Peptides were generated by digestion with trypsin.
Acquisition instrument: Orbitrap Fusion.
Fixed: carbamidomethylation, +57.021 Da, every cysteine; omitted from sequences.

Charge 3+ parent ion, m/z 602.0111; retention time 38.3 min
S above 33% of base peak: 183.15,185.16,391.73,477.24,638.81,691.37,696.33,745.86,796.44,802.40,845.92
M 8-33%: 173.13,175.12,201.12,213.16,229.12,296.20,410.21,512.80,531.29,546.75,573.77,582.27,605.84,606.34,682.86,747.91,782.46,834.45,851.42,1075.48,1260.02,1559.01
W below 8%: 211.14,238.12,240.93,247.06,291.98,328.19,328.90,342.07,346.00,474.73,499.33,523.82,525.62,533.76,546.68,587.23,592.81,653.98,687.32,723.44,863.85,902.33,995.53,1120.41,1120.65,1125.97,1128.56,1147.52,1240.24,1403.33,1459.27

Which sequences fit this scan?
1. VLPIGNWIEPPKRER, 0.99

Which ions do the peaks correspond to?
| m/z | ion |
|---|---|
| 175.12 | y1 |
| 782.46 | y6 |
| 391.73 | y6++ |
| 512.80 | y8++ |
| 605.84 | y9++ |
| 691.37 | y11++ |
| 747.91 | y12++ |
| 796.44 | y13++ |
| 531.29 | y13+++ |
| 213.16 | b2 |
| 682.86 | y11-NH3++ |
| 185.16 | a2 |
| 606.34 | y9++ M+1 |